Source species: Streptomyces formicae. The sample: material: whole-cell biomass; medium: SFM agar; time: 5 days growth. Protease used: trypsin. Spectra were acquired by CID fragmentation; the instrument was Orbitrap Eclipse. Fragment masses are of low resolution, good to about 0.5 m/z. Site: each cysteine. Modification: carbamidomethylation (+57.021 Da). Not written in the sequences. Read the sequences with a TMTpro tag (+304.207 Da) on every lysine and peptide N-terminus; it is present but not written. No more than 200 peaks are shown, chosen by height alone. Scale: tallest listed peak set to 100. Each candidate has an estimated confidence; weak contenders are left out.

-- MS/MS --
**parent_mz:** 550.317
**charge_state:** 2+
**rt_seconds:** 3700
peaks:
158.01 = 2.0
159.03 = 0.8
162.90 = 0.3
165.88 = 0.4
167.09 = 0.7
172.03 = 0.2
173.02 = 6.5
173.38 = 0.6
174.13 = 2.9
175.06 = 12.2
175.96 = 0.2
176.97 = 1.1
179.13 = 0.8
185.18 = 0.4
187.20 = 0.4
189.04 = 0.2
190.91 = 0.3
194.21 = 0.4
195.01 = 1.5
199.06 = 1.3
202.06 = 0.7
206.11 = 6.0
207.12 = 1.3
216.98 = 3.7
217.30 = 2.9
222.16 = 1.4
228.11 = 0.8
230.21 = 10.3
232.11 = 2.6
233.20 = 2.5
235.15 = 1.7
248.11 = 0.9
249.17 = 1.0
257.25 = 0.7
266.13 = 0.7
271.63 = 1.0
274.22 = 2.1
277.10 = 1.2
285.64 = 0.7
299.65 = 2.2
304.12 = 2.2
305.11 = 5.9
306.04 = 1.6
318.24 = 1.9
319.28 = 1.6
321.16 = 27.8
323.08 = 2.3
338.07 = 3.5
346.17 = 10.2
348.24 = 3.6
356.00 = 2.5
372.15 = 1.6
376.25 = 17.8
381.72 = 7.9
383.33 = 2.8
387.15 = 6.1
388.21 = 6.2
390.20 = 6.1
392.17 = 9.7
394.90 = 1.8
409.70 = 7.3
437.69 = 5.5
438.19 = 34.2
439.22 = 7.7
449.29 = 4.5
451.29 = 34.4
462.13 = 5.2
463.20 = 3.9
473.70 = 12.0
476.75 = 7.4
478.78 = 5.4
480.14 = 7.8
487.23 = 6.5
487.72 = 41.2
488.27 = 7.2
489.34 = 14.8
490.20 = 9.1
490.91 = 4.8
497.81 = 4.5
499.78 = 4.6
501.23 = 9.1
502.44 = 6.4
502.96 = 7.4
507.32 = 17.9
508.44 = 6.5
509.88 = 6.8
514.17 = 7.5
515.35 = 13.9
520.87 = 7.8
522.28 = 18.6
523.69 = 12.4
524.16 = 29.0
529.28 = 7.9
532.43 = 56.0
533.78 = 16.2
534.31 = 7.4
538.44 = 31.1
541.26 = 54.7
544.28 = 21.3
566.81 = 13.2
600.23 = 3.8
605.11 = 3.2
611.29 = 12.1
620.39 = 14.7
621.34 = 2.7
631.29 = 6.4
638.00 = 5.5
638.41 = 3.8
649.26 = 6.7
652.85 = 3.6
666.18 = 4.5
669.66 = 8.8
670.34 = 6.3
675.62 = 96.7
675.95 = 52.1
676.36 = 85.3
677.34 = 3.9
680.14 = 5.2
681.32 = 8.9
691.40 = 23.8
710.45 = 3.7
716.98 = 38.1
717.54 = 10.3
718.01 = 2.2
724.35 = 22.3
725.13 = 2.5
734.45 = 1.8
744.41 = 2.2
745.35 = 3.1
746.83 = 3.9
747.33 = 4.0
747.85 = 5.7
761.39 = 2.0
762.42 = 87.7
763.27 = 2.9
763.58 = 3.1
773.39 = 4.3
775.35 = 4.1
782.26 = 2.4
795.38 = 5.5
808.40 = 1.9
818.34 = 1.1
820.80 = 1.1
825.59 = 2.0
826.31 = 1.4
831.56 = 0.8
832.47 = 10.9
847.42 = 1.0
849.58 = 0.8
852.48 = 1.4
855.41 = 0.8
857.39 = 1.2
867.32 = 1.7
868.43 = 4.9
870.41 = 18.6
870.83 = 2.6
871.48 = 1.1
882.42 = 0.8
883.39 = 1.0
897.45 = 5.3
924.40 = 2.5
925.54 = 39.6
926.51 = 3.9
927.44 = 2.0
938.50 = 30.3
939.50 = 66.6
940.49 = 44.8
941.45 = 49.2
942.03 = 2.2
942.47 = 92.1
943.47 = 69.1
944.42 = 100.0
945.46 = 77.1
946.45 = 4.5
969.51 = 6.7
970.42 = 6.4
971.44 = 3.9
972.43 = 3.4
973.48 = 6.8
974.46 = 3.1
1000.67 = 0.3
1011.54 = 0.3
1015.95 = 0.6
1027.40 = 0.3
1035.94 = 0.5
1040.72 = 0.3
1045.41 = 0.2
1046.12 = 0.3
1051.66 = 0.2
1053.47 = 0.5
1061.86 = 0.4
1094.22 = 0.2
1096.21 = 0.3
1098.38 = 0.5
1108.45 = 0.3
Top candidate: ALMAAYR
P(correct): 90%
Elemental formula: C43[13C]7H83N11[15N]2O12S
Cleavages seen: 6 of 6
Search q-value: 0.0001
Observed mass: 1098.619 Da
Order not shown by the fragments: none
Identified fragments: 175.06: y1; 321.16: y2-NH3; 338.07: y2; 348.24: a1; 376.25: b1; 392.17: y3-NH3; 480.14: y4; 489.34: b2; 541.26: precursor-H2O²⁺; 611.29: y5; 620.39: b3; 621.34: b3 13C; 691.40: b4; 724.35: y6; 744.41: b5-H2O; 762.42: b5; 763.27: b5 13C; 925.54: b6; 926.51: b6 13C